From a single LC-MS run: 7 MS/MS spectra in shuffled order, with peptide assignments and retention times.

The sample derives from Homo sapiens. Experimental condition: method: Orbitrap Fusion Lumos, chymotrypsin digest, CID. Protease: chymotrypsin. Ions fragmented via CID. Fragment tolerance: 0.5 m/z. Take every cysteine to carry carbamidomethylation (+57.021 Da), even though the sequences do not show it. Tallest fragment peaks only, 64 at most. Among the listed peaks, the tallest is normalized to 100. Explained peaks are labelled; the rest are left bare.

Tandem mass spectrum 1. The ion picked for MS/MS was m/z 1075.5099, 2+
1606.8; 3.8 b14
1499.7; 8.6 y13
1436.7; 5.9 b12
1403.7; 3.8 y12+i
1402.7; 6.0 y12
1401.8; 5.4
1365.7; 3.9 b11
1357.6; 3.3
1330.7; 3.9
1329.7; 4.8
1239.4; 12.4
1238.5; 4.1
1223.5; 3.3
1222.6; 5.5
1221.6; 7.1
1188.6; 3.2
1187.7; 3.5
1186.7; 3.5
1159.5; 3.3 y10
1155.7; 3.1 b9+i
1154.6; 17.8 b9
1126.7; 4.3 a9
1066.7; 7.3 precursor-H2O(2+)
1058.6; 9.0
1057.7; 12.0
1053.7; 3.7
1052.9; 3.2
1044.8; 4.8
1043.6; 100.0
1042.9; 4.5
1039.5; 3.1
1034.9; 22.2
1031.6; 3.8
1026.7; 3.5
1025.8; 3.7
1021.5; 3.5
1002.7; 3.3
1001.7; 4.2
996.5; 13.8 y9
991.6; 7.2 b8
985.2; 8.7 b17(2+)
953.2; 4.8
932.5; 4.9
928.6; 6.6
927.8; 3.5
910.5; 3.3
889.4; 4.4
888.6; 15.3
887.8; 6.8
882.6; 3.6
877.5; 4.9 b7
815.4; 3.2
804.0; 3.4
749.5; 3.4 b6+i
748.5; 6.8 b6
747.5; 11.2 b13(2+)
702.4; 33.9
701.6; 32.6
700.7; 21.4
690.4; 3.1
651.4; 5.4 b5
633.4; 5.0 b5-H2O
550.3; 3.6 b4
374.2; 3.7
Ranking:
1) RHQKTPENYPNAGLTM[+15.9949]NY - 99%
Eluted at 26.6 min

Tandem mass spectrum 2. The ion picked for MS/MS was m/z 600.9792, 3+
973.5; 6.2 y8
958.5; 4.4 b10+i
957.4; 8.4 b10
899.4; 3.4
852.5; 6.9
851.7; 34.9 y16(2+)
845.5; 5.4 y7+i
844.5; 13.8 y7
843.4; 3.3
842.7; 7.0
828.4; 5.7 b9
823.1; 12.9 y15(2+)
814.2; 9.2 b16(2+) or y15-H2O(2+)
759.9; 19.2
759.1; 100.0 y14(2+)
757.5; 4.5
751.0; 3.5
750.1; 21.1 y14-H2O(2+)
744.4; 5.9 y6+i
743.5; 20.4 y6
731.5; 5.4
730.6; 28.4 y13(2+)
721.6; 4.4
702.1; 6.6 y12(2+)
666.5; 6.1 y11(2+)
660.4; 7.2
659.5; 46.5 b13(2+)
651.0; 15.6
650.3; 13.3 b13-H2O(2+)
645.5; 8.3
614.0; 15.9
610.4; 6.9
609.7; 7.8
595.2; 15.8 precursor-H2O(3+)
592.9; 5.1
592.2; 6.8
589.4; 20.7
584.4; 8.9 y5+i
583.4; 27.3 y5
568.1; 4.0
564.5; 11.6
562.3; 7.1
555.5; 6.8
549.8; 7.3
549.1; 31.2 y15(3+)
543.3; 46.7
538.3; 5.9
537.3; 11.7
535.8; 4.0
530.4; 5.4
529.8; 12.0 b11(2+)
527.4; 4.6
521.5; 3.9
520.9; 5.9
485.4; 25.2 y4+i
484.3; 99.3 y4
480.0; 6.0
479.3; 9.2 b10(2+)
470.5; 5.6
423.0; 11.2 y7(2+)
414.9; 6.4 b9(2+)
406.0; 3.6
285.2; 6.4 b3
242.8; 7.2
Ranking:
1) VGQGGARMAETCVPVLR - 99%
Eluted at 45.0 min

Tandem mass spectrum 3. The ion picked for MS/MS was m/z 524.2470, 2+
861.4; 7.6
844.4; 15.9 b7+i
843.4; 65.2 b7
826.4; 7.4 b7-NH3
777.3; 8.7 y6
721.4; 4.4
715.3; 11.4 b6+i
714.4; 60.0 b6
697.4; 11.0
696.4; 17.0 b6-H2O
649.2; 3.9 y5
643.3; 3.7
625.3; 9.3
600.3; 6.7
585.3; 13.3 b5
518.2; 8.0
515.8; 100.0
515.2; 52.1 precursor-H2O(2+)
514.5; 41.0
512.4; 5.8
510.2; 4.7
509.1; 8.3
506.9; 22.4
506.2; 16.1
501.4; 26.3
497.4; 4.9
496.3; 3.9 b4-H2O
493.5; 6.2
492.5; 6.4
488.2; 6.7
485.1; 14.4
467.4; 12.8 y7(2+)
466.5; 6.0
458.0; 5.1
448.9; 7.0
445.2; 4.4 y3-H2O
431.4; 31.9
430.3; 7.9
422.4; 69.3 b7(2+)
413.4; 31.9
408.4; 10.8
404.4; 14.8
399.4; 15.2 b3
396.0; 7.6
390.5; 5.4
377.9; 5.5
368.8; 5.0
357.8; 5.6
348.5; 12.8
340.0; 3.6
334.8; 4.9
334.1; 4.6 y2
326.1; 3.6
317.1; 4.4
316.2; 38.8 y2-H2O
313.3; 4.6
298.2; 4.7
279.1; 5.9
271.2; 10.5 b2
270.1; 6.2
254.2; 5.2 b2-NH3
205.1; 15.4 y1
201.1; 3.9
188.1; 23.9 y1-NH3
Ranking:
1) NRKDAEEW - 99%
Eluted at 17.6 min

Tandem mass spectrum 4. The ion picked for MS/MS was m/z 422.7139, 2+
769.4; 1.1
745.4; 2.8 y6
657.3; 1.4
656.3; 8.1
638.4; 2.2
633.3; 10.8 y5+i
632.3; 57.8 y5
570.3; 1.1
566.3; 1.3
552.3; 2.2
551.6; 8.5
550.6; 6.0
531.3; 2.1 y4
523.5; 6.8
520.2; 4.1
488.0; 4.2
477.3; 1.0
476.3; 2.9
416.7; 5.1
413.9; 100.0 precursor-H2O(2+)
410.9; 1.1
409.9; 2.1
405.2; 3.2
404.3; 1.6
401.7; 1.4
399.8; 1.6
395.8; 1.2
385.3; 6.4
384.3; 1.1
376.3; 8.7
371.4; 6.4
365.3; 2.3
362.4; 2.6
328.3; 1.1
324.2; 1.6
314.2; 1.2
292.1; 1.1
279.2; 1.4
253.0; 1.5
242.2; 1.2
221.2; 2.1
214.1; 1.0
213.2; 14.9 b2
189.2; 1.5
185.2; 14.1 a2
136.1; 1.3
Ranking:
1) VLTDHPY - 95%
Eluted at 24.8 min

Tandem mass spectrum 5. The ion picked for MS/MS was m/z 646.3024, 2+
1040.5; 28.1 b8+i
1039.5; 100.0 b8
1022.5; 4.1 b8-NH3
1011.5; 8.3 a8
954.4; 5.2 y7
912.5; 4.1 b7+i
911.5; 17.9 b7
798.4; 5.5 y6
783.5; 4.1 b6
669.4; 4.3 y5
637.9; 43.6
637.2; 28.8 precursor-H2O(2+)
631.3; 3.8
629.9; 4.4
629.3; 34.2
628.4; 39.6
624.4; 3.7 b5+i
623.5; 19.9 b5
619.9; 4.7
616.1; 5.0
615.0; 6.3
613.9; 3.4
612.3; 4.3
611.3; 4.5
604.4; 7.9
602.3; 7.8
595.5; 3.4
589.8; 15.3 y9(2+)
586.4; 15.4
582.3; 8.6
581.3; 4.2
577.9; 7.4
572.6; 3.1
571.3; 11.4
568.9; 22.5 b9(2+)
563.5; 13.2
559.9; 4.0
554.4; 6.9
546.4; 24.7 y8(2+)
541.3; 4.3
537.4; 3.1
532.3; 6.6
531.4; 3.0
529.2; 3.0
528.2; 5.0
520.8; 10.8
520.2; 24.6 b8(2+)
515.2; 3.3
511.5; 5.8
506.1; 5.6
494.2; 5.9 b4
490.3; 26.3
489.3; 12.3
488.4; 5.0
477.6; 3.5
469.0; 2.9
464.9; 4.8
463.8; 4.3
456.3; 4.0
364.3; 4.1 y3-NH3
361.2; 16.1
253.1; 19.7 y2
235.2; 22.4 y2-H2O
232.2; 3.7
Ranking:
1) ISHRECQQPH - 99%
Eluted at 2.6 min

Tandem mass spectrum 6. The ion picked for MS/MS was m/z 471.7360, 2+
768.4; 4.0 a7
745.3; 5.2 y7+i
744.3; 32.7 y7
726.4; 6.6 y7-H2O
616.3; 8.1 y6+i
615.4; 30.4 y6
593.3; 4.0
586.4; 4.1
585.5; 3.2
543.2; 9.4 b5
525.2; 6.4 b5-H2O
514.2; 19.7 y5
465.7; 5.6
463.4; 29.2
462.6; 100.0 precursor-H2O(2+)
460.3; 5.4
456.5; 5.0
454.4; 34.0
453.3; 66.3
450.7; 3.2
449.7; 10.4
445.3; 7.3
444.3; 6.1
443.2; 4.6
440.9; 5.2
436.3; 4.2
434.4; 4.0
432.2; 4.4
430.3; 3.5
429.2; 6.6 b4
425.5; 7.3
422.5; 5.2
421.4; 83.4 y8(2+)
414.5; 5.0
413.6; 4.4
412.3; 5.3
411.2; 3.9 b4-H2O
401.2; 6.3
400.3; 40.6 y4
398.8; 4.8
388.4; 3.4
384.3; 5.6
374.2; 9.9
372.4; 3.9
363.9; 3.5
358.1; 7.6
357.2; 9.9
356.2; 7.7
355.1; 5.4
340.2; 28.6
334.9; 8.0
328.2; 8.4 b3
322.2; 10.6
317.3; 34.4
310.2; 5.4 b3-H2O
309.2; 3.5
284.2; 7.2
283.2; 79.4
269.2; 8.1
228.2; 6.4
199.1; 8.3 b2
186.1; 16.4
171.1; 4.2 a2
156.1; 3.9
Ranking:
1) TPETNPRAG - 99%
Eluted at 15.6 min

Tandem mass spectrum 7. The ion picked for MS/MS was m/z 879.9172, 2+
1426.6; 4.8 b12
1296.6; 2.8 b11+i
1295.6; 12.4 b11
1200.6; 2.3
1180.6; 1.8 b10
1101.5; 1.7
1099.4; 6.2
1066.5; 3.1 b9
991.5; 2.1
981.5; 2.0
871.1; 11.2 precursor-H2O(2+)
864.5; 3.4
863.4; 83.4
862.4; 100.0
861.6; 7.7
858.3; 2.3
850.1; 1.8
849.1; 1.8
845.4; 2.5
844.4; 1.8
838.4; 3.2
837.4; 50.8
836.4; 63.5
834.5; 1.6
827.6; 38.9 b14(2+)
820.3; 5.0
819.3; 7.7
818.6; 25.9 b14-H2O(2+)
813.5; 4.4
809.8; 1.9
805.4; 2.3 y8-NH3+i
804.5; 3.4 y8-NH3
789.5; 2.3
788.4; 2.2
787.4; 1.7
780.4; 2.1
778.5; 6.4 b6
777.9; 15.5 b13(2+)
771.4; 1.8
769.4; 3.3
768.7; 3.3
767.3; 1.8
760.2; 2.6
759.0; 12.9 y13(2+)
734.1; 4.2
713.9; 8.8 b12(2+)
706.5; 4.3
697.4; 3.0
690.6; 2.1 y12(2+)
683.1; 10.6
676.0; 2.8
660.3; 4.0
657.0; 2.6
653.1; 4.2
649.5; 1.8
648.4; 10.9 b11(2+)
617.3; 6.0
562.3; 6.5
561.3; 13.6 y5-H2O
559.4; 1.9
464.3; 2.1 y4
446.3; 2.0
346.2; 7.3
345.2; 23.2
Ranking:
1) LEHRLECGANDMKVS - 99%
Eluted at 23.3 min